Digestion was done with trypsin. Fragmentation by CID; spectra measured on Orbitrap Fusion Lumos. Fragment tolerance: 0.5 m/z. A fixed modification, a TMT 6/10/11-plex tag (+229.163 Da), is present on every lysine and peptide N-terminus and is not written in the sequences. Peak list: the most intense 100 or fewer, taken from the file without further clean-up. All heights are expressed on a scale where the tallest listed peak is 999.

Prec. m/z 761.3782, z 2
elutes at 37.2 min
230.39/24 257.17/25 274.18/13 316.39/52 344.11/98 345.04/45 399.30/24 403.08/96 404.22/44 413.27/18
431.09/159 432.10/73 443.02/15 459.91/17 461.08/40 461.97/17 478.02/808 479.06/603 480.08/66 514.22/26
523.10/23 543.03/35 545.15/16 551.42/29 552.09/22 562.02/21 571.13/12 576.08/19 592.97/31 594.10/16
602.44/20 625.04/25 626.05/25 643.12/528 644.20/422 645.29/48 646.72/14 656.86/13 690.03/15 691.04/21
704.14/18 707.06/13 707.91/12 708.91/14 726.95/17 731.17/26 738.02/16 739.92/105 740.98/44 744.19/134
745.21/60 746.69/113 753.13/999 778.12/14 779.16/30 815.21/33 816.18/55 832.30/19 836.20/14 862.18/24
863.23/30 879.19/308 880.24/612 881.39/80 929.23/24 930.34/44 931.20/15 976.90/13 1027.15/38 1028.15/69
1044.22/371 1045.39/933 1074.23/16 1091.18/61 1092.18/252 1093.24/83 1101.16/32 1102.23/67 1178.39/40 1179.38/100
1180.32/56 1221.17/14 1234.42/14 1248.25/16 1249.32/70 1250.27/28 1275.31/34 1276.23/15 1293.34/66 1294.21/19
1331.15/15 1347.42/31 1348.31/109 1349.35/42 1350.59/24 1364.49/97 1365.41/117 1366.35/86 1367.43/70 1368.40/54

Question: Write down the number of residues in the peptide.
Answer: 12 amino acid residues.

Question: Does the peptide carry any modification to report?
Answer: Nope.

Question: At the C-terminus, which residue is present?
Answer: Arginine, written R.

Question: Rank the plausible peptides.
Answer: NSPDTANDGFVR
Match confidence: secure

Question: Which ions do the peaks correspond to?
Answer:
- parent-NH3++, 753.13
- y4, 478.02
- b4, 643.12
- b8, 1044.22
- y8, 879.19
- b2, 431.09
- b5, 744.19
- b1, 344.11
- a2 or y3-H2O, 403.08
- b5 iso1, 745.21
- y11, 1178.39
- y4-NH3, 461.08
- b8-NH3, 1027.15
- b6, 815.21
- b9, 1101.16
- y5, 592.97
- b11, 1347.42
- b4-H2O, 625.04
- b7, 929.23
- y8-NH3, 862.18
- y4-NH3 iso1, 461.97
- y5 iso1, 594.10

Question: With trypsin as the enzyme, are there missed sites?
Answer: None.

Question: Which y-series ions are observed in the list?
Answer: y4, y5, y8 and y11.

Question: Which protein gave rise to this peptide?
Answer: Heterogeneous nuclear ribonucleoprotein H (HNRNPH1, P31943), residues 103 to 114 (other genes whose proteins hold it: 1).